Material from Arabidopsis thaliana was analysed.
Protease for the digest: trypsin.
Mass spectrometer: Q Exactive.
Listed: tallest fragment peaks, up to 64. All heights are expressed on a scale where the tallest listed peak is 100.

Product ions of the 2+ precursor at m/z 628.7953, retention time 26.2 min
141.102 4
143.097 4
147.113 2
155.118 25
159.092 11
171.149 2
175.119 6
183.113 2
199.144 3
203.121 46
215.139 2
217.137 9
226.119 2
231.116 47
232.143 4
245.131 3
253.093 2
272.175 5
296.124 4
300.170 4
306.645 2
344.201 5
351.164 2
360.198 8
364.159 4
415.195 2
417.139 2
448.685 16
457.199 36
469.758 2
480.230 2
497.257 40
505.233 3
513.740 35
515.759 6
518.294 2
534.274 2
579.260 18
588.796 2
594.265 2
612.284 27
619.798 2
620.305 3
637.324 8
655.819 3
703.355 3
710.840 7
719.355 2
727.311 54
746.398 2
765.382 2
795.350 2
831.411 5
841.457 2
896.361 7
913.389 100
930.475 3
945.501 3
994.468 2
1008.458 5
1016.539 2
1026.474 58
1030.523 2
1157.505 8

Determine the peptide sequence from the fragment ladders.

The precursor's neutral mass is 1255.576 Da, given m/z 628.7953 and charge 2+.

For the y series, read from the C-terminus and start from water plus a proton (19.018):
y1 175.119: +156.101 = R
y2 232.143: +57.024 = G
y3 360.198: +128.055 = Q
y4 497.257: +137.059 = H
y5 612.284: +115.027 = D
y6 727.311: +115.027 = D
y7 913.389: +186.078 = W
y8 1026.474: +113.085 = L/I
y9 1157.505: +131.031 = M
Interval from the last y ion to the full peptide (MH+): 99.08 = V

b series read N-terminus first; origin at a proton (1.007):
b2 231.116: +230.109 = tentatively E + T, or M + V, order unknown
b3 344.201: +113.085 = L/I

The spectrum matches VMIWDDHQGR, whose calculated mass is 1255.577 Da. The mass differences alone cannot distinguish L from I.

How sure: 99%
Annotation:
* 159.09 = imm(W)
* 175.12 = y1
* 203.12 = a2
* 217.14 = int. MI-CO
* 231.12 = b2
* 232.14 = y2
* 245.13 = int. MI
* 253.09 = int. DH
* 272.18 = int. IW-CO
* 300.17 = int. IW
* 306.65 = y5²⁺
* 344.20 = b3
* 360.20 = y3
* 364.16 = y6²⁺
* 415.20 = int. IWD
* 417.14 = int. WDD
* 448.69 = y7-NH3²⁺
* 457.20 = y7²⁺
* 480.23 = y4-NH3
* 497.26 = y4
* 513.74 = y8²⁺
* 579.26 = y9²⁺
* 612.28 = y5
* 727.31 = y6
* 896.36 = y7-NH3
* 913.39 = y7
* 1008.46 = y8-H2O
* 1026.47 = y8
* 1157.51 = y9